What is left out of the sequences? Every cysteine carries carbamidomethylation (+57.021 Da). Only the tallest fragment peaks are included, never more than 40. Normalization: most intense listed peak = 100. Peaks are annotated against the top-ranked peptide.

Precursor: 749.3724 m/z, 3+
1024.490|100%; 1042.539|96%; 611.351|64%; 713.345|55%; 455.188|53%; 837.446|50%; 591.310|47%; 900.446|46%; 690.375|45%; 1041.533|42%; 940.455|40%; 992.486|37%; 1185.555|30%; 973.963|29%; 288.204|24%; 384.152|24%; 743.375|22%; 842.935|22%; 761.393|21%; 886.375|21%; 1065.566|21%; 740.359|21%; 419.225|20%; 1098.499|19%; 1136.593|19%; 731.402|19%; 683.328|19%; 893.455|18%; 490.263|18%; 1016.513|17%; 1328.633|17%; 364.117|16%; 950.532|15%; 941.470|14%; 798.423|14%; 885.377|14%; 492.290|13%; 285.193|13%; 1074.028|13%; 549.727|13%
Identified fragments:
m/z 364.117: internal-TM(+15.99)D
m/z 419.225: y4
m/z 490.263: y5
m/z 591.310: y6
m/z 683.328: y19(3+)
m/z 690.375: y7
m/z 743.375: precursor-18(3+)
m/z 761.393: y15(2+)
m/z 837.446: y8
m/z 842.935: y16(2+)
m/z 900.446: y17(2+)
m/z 950.532: y9
m/z 973.963: y18(2+)
m/z 992.486: y19-64(2+)
m/z 1024.490: y19(2+)
m/z 1065.566: y10
m/z 1074.028: y20(2+)
m/z 1136.593: y11
Peptide: VVTM(+15.99)DYAADKADIFVTATGNK, probability 0.99
Mods: oxidation on M4
Monoisotopic mass: 2245.0936 Da
Bond coverage: 14 of 20
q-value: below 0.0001
Source protein: Adenosylhomocysteinase (ahcY, Q1CY84)
Species: Myxococcus xanthus
Order not shown by the fragments: A7-K10, T18-K21

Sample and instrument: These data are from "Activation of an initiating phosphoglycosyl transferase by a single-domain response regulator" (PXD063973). Sample species: Myxococcus xanthus DK 1622. Sample conditions: strain: DK1622 background; material: cells. Digestion protease: trypsin. MS instrument: Orbitrap Exploris 480 | fragmentation: HCD.